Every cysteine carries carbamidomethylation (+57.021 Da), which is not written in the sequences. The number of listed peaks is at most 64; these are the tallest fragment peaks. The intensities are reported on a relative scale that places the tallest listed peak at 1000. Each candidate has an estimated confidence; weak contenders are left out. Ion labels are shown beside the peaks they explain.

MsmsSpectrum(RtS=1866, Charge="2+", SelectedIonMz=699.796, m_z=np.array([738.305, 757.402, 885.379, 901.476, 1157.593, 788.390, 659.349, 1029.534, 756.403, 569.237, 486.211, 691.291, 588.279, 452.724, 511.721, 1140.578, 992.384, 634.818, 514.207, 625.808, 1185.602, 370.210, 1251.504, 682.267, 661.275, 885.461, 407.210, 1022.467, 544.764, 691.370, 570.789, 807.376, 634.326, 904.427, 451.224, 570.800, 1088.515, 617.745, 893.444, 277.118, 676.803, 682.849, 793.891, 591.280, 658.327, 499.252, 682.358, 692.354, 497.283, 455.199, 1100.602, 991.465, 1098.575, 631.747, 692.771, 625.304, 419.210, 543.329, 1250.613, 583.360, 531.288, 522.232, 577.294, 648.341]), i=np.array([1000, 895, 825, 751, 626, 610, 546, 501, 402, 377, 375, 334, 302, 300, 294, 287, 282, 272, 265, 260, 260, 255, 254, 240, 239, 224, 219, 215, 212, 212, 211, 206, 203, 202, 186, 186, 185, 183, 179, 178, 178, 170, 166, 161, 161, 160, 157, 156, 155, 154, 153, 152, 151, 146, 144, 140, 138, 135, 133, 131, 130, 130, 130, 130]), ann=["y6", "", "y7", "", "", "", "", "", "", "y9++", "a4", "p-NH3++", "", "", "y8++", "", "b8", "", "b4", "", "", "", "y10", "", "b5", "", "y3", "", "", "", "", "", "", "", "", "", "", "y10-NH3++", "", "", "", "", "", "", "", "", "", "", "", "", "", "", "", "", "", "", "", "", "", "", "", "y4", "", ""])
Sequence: FNDHFSEDMTR (prob. 0.99)
Further peaks fit a co-eluting peptide: LQQQIEQLQDR (2+), giving b3 370.210, y4 531.288, y5 659.349, y6 788.390, y7 901.476, y8 1029.534, y9 1157.593

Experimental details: Organism of origin: Adineta vaga. Conditions of this sample: material: whole animal soluble protein extract. Protein digestion was performed with trypsin. Note that the instrument was timsTOF Pro.